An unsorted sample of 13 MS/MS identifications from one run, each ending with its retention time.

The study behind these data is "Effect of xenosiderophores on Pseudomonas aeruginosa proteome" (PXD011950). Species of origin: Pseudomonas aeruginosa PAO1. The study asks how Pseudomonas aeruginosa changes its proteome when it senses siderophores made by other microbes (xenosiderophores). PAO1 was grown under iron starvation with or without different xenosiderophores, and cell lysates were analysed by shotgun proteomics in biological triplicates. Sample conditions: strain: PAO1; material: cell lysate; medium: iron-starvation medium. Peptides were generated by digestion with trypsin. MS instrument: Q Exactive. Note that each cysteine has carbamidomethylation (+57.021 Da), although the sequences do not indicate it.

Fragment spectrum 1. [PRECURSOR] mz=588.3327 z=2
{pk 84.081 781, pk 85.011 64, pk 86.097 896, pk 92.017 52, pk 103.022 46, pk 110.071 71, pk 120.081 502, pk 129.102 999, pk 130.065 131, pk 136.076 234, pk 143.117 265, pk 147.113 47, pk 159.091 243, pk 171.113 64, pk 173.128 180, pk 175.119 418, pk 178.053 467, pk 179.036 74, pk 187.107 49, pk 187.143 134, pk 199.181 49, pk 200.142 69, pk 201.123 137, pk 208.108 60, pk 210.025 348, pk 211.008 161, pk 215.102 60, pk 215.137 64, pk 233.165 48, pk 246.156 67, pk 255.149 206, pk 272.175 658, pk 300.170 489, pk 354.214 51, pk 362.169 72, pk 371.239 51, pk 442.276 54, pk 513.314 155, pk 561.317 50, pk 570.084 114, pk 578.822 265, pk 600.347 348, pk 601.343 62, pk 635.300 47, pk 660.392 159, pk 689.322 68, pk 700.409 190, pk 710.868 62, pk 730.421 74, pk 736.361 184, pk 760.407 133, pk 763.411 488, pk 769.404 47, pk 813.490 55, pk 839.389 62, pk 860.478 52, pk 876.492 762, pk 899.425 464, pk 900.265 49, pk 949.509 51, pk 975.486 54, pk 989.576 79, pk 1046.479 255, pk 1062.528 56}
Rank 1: WLLYSAAPVR (very strong)
Identified fragments: y1 (175.119), y3 (371.239), y4 (442.276), y5 (513.314), y6 (600.347), y7 (763.411), y8 (876.492), y9 (989.576), b2 (300.170), y3-NH3 (354.214), a2 (272.175), imm(L/I) (86.097), imm(Y) (136.076), imm(W) (159.091)
RT: 104.3 min

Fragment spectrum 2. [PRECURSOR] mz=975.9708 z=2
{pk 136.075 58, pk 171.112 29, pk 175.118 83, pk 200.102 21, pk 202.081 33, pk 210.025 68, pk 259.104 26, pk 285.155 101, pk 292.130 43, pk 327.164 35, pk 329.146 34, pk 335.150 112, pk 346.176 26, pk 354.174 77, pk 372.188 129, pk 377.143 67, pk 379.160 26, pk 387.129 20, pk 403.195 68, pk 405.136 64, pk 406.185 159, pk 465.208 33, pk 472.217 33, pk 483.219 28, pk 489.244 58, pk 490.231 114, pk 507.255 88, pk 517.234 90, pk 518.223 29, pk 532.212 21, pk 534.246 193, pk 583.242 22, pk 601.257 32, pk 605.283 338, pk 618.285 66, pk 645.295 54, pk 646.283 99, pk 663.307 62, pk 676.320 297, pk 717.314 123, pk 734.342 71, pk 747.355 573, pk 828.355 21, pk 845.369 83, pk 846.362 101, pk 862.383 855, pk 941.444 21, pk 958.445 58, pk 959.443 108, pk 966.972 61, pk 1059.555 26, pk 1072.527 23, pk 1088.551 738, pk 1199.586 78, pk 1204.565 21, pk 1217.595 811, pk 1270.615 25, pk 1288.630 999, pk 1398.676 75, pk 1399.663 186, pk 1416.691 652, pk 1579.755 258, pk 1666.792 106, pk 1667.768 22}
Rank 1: LGNSYQAELLDAAAQACR (very strong)
Identified fragments: y1 (175.118), y2 (335.150), y3 (406.185), y4 (534.246), y5 (605.283), y6 (676.320), y7 (747.355), y8 (862.383), y10 (1088.551), y11 (1217.595), y12 (1288.630), y13 (1416.691), y14 (1579.755), y15 (1666.792), b2 (171.112), b3 (285.155), b4 (372.188), b6 (663.307), b7 (734.342), y11-H2O (1199.586), y12-H2O (1270.615), y13-H2O (1398.676), b4-H2O (354.174), b5-H2O (517.234), b5-NH3 (518.223), b6-H2O (645.295), b6-NH3 (646.283), b7-NH3 (717.314), b8-H2O (845.369), b8-NH3 (846.362), b9-NH3 (959.443), b10-NH3 (1072.527), parent-H2O^2 (966.972), int QA (200.102), int NS (202.081), int GNS (259.104), int YQ (292.130), int QAE (329.146), int SYQ (379.160), imm(Y) (136.075)
RT: 111.0 min

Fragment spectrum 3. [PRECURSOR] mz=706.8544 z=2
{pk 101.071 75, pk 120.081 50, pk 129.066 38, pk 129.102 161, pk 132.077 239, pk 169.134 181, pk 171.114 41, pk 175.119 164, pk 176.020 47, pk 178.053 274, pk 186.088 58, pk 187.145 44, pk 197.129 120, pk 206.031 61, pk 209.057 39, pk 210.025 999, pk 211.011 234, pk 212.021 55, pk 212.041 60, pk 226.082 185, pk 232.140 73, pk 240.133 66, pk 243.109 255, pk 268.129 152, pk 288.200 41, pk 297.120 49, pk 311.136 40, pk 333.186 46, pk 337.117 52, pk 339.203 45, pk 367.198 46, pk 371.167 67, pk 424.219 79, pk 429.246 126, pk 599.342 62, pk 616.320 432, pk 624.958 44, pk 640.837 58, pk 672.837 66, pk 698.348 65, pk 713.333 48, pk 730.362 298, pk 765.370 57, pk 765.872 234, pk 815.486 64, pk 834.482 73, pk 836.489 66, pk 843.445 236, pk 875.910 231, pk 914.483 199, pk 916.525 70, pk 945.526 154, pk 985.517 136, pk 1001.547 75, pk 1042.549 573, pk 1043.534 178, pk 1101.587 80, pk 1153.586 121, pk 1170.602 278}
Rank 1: NQQGAALNPWTGR (very strong)
Identified fragments: y1 (175.119), y2 (232.140), y3 (333.186), y5 (616.320), y6 (730.362), y7 (843.445), y8 (914.483), y9 (985.517), y10 (1042.549), y11 (1170.602), b2 (243.109), b3 (371.167), y6-NH3 (713.333), b2-NH3 (226.082), parent-NH3^2 (698.348), imm(Q) (101.071)
RT: 76.8 min

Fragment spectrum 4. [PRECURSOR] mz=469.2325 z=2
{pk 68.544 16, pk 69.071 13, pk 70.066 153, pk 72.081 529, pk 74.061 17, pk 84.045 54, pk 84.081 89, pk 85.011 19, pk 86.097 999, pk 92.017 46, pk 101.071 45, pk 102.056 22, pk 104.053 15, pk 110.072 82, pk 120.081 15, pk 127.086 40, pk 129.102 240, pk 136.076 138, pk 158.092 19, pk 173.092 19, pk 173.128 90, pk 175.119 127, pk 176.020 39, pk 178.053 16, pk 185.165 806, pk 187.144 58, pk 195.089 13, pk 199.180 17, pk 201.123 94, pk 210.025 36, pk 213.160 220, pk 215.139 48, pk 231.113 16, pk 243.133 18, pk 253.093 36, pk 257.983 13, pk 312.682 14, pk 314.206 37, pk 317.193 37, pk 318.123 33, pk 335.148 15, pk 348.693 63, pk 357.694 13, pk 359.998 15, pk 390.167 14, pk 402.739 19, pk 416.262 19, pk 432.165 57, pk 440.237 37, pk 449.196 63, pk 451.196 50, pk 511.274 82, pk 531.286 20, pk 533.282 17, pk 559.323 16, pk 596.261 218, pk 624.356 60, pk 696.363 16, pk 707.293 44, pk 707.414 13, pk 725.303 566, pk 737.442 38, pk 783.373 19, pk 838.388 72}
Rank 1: VIEFNCR (very strong)
Identified fragments: y1 (175.119), y2 (335.148), y3 (449.196), y4 (596.261), y5 (725.303), y6 (838.388), b2 (213.160), y1-NH3 (158.092), y2-NH3 (318.123), y3-NH3 (432.165), y5-H2O (707.293), a2 (185.165), a3 (314.206), int IE-CO (215.139), int IE (243.133), imm(V) (72.081), imm(E-H2O) (84.045), imm(L/I) (86.097), imm(E) (102.056), imm(F) (120.081)
RT: 59.8 min

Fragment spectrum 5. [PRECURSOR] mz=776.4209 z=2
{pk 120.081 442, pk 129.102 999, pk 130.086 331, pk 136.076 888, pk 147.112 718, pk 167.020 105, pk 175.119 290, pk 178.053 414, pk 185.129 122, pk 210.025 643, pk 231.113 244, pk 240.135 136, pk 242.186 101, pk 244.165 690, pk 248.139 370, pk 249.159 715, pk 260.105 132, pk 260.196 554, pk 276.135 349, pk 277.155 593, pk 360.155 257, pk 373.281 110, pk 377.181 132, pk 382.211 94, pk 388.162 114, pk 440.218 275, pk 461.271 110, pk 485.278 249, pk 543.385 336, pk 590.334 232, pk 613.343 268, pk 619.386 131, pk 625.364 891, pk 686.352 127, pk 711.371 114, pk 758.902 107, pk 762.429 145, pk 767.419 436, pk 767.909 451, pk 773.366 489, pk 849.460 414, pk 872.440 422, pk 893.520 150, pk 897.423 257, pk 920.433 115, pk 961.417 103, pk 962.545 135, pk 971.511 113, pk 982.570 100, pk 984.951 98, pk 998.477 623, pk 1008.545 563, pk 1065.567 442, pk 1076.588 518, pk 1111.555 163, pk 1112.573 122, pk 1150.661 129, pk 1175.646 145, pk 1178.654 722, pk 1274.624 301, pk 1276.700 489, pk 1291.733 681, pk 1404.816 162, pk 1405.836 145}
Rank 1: QFTVNLSHPGNLPK (very strong)
Identified fragments: y1 (147.112), y2 (244.165), y6 (625.364), y7 (762.429), y8 (849.460), y9 (962.545), y10 (1076.588), y11 (1175.646), y12 (1276.700), b2 (276.135), b3 (377.181), y1-H2O (129.102), y1-NH3 (130.086), b3-NH3 (360.155), b6-NH3 (686.352), a2 (248.139), parent-H2O^2 (767.419), parent-NH3^2 (767.909), int PGNL (382.211), imm(F) (120.081)
Probable co-eluting peptide: IYYLTGESYSQVK, charge 2, m/z 775.89; its peaks: b2 (277.155), b3 (440.218), y4 (461.271), b6 (711.371), y9 (998.477), y10 (1111.555), y11 (1274.624)
RT: 88.4 min

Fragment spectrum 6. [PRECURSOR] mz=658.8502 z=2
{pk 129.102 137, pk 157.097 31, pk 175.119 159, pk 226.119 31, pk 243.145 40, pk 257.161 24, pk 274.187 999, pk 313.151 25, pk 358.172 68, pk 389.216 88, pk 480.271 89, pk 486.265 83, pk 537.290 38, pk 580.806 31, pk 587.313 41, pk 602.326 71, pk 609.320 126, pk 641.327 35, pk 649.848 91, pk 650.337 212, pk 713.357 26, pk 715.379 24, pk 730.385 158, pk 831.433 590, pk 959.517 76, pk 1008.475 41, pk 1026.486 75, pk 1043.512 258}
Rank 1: VGSNKTQNVDVR (very strong)
Identified fragments: y1 (175.119), y2 (274.187), y3 (389.216), y5 (602.326), y6 (730.385), y7 (831.433), y8 (959.517), y8^2 (480.271), y9^2 (537.290), y10^2 (580.806), y11^2 (609.320), b2 (157.097), b4 (358.172), b5 (486.265), b6 (587.313), b7 (715.379), b10 (1043.512), y2-NH3 (257.161), y6-NH3 (713.357), b3-H2O (226.119), b10-NH3 (1026.486), a2 (129.102), parent-H2O^2 (649.848), parent-NH3^2 (650.337), int NK (243.145)
RT: 28.6 min

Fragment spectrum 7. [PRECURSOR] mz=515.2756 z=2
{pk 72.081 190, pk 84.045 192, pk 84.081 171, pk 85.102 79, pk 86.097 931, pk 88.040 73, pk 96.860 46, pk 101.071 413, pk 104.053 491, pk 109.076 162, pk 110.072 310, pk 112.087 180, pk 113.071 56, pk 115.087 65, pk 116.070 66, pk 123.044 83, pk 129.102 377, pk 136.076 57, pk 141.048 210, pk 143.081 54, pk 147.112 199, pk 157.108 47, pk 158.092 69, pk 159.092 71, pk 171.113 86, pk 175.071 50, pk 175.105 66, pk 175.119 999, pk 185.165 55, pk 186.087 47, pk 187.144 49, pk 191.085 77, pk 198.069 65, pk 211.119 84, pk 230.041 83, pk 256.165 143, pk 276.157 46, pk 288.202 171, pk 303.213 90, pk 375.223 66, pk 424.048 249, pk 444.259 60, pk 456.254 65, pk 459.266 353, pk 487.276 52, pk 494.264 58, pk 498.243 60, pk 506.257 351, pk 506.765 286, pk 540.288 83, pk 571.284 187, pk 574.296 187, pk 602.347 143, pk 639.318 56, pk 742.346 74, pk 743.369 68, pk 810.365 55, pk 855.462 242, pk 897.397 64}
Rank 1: ARLDDGNIR (very strong)
Identified fragments: y1 (175.119), y2 (288.202), y4 (459.266), y5 (574.296), b4 (456.254), b5 (571.284), b7 (742.346), y1-H2O (157.108), y1-NH3 (158.092), b2-NH3 (211.119), parent-NH3^2 (506.765), imm(L/I) (86.097), imm(D) (88.040), imm(R-NH3) (112.087)
RT: 42.1 min

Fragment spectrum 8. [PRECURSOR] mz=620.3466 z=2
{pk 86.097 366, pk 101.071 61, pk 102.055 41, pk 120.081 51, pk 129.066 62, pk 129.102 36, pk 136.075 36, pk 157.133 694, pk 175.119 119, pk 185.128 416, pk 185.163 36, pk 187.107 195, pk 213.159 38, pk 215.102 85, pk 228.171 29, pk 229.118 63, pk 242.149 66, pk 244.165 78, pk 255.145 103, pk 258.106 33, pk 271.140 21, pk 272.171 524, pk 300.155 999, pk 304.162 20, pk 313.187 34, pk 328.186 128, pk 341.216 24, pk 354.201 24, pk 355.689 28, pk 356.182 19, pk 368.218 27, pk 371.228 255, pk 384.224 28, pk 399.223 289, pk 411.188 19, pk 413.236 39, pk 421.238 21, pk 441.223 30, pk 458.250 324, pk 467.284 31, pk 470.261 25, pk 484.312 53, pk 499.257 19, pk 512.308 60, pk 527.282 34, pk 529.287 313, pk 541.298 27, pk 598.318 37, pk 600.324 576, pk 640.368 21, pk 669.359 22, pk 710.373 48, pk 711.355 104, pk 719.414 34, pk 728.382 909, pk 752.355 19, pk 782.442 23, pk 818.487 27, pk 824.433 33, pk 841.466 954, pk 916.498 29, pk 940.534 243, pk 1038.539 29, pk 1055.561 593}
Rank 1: ALDVLQAAWPR (very strong)
Identified fragments: y1 (175.119), y2 (272.171), y3 (458.250), y4 (529.287), y5 (600.324), y6 (728.382), y7 (841.466), y7^2 (421.238), y8 (940.534), y9 (1055.561), b2 (185.128), b3 (300.155), b4 (399.223), b5 (512.308), b6 (640.368), b8 (782.442), y2-NH3 (255.145), y3-NH3 (441.223), y6-NH3 (711.355), y6-NH3^2 (356.182), y7-NH3 (824.433), y9-NH3 (1038.539), a2 (157.133), a4 (371.228), a5 (484.312), int VL-CO (185.163), int DV-CO (187.107), int VL (213.159), int DV (215.102), int LD (229.118), int LQ (242.149), int QAA (271.140), int LQA (313.187), int LDV (328.186), int VLQ (341.216), int LQAA (384.224), imm(L/I) (86.097), imm(Q) (101.071)
RT: 113.3 min

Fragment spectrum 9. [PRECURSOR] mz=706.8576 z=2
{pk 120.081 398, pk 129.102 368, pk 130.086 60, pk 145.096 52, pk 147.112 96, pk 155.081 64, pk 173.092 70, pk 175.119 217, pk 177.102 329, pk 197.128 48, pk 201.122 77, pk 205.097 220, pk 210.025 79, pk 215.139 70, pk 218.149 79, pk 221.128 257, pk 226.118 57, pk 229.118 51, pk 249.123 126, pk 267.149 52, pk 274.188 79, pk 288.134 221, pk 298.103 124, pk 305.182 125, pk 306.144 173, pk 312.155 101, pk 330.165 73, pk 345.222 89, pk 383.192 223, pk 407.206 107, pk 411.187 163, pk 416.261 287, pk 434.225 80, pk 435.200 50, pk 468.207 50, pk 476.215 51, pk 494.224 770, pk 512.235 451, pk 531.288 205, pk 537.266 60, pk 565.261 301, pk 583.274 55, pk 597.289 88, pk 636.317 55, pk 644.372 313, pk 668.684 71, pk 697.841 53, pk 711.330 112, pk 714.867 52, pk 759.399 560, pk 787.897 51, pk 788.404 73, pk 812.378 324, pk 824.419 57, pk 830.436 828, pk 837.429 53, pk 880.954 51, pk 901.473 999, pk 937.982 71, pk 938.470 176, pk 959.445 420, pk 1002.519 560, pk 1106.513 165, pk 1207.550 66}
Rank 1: [-17.0265]-QADLTAADLDAAVR (very strong)
Identified fragments: y1 (175.119), y2 (274.188), y3 (345.222), y4 (416.261), y5 (531.288), y6 (644.372), y7 (759.399), y8 (830.436), y9 (901.473), y10 (1002.519), b3 (298.103), b4 (411.187), b5 (512.235), b6 (583.274), y8-NH3^2 (407.206), b5-H2O (494.224), b6-H2O (565.261), a2 (155.081), a4 (383.192), int TA-CO (145.096), int TA (173.092), int LT-H2O (197.128), int DL-CO (201.122), int LT (215.139), int DL (229.118), int DLT-H2O (312.155), int DLT (330.165)
RT: 110.0 min

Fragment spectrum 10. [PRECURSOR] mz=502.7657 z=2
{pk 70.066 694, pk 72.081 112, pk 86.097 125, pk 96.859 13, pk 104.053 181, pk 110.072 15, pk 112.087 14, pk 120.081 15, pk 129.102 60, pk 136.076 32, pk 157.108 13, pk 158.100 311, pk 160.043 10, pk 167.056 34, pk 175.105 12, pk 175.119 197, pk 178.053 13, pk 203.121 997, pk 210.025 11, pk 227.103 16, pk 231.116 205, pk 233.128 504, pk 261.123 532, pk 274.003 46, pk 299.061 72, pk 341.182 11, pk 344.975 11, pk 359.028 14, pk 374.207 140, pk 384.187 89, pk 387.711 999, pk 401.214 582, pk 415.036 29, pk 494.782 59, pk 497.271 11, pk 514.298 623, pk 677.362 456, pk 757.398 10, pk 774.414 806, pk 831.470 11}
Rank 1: MVPYLPER (very strong)
Identified fragments: y1 (175.119), y3 (401.214), y4 (514.298), y5 (677.362), y6 (774.414), y6^2 (387.711), b2 (231.116), y1-H2O (157.108), y3-NH3 (384.187), y4-NH3 (497.271), a2 (203.121), int PE (227.103), int PY-CO (233.128), int PY (261.123), int PYL (374.207), imm(P) (70.066), imm(V) (72.081), imm(L/I) (86.097), imm(M) (104.053), imm(R-NH3) (112.087), imm(Y) (136.076)
RT: 79.1 min

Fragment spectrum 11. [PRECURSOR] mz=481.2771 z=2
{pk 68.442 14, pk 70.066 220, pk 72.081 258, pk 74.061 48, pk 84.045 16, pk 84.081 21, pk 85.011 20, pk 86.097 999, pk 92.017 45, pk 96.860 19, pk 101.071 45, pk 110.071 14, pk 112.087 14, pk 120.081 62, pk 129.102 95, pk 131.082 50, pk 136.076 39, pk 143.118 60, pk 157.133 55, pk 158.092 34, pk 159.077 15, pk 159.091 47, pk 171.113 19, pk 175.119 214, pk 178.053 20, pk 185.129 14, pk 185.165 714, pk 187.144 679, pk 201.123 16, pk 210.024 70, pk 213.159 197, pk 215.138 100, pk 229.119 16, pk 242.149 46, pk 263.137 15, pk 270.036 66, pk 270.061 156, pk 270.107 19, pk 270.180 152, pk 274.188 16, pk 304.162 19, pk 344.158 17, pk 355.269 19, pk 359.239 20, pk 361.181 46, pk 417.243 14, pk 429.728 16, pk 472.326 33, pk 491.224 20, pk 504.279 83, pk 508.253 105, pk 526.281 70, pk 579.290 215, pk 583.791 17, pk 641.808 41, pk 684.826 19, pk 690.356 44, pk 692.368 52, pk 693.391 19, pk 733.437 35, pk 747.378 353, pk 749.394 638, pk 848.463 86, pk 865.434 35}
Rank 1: LVGLAFGER (very strong)
Identified fragments: y1 (175.119), y2 (304.162), y3 (361.181), y4 (508.253), y5 (579.290), y6 (692.368), y7 (749.394), y8 (848.463), b2 (213.159), b3 (270.180), y1-NH3 (158.092), y3-NH3 (344.158), y4-NH3 (491.224), a2 (185.165), int GL-CO (143.118), int LA-CO (157.133), int GL (171.113), int LA (185.129), int GLA (242.149), imm(V) (72.081), imm(E-H2O) (84.045), imm(L/I) (86.097), imm(R-NH3) (112.087), imm(F) (120.081)
RT: 88.8 min

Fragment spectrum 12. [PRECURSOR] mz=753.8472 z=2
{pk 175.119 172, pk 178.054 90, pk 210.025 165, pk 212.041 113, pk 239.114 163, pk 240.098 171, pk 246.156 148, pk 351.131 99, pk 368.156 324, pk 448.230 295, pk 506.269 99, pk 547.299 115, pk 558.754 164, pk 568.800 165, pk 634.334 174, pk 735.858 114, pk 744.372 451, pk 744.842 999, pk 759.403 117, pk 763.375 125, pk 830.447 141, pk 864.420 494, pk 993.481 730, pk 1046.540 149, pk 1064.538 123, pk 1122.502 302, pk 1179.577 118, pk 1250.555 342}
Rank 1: QQQEETESVCLR (very strong)
Identified fragments: y1 (175.119), y3 (448.230), y4 (547.299), y5 (634.334), y6 (763.375), y7 (864.420), y8 (993.481), y9 (1122.502), y10 (1250.555), b2-H2O (239.114), b2-NH3 (240.098), b3-NH3 (368.156), parent-H2O^2 (744.842)
RT: 54.6 min

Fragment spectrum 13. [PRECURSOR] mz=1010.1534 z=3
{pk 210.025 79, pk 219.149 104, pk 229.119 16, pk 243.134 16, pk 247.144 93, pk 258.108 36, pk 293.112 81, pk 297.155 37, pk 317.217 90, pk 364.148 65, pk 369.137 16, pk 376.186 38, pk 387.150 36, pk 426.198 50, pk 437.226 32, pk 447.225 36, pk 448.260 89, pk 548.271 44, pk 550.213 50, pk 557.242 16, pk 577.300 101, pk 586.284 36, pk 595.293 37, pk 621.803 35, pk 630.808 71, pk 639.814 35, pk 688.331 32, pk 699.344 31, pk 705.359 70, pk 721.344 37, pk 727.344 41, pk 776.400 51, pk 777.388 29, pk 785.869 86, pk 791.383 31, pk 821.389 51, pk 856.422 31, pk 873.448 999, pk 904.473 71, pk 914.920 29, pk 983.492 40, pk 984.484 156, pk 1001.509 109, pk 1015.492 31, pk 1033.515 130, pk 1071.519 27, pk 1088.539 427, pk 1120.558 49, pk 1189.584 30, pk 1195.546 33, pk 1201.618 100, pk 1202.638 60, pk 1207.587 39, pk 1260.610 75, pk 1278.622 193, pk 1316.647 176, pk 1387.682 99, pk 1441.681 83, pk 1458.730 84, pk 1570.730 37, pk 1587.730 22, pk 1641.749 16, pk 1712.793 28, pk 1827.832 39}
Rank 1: FVEATKDLESSAYEAADLSQPAQEMGLK (very strong)
Identified fragments: y3 (317.217), y4 (448.260), y5 (577.300), y6 (705.359), y7 (776.400), y8 (873.448), y8^2 (437.226), y9 (1001.509), y10 (1088.539), y11 (1201.618), y12 (1316.647), y13 (1387.682), y14 (1458.730), b2 (247.144), b3 (376.186), b4 (447.225), b5 (548.271), b7 (791.383), b8 (904.473), b9 (1033.515), b10 (1120.558), b11 (1207.587), b12 (1278.622), b12^2 (639.814), b13 (1441.681), b13^2 (721.344), b14 (1570.730), b14^2 (785.869), b15 (1641.749), b15^2 (821.389), b16 (1712.793), b17 (1827.832), y6-NH3 (688.331), y8-NH3 (856.422), y9-H2O (983.492), y9-NH3 (984.484), y10-NH3 (1071.519), b9-H2O (1015.492), b11-H2O (1189.584), b11-H2O^2 (595.293), b12-H2O (1260.610), b12-H2O^2 (630.808), a2 (219.149), int VE (229.119), int LE (243.134), int QE (258.108), int YE (293.112), int QPA (297.155), int AYE (364.148), int EAAD (387.150), int PAQE (426.198), int PAQEM (557.242)
RT: 118.2 min